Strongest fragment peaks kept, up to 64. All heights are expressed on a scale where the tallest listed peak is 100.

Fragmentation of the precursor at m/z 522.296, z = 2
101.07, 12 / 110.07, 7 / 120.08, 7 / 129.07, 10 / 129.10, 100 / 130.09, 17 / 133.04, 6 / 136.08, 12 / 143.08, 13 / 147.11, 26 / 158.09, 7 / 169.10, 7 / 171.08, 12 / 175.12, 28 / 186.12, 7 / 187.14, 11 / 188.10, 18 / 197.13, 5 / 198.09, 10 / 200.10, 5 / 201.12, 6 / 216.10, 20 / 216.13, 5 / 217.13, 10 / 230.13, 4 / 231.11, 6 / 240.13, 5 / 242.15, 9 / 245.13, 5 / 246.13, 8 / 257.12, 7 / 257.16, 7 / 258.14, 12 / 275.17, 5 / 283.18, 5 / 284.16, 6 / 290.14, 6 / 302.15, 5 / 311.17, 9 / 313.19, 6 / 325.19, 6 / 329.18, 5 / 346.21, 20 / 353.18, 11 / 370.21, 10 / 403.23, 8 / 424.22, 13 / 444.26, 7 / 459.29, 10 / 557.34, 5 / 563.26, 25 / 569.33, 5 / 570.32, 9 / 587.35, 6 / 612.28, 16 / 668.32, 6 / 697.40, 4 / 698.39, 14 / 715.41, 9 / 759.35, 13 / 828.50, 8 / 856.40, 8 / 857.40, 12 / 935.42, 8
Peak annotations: {"147.11": "y1 +K", "275.17": "y2 +Q", "346.21": "y3 +A", "459.29": "y4 +I", "587.35": "y5 +Q", "715.41": "y6 +Q", "828.50": "y7 +L", "216.10": "b2 +NT", "329.18": "b3 +L", "698.39": "b6 +QQI", "129.10": "y1-18", "130.09": "y1-17", "257.16": "y2-18", "258.14": "y2-17", "570.32": "y5-17", "198.09": "b2-18", "311.17": "b3-18", "188.10": "a2", "313.19": "internal-QIA", "370.21": "internal-LQQ", "101.07": "imm(Q)"}
Plausible peptides:
  NTLQQIAQK	almost certain
PTMs: none
Chemical formula: C44H78N14O15
Monoisotopic mass: 1042.5771 Da
Matched intensity: 47%
Backbone bonds with an ion: 7 of 8
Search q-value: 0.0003
From protein: Prefoldin subunit 2 (NCU09249, Q7SF61)
Protein positions: 23-31
Precursor neutral mass: 1042.577 Da
Order not fixed by the main ion series: N1-T2

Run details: The sample comes from Neurospora crassa. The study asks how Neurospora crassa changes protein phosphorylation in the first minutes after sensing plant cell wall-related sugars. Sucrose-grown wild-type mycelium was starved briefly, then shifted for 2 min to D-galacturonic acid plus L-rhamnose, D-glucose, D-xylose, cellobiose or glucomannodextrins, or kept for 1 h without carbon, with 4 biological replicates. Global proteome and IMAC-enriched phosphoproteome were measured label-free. Conditions of this sample: strain: FGSC 2489; genotype: wild type; medium: Vogel's salts, pre-grown on 2% sucrose; treatment: glucomannodextrins; dose: 2 mM; time: 2 minute. The peptides come from proteins digested with trypsin. Measured on Q Exactive.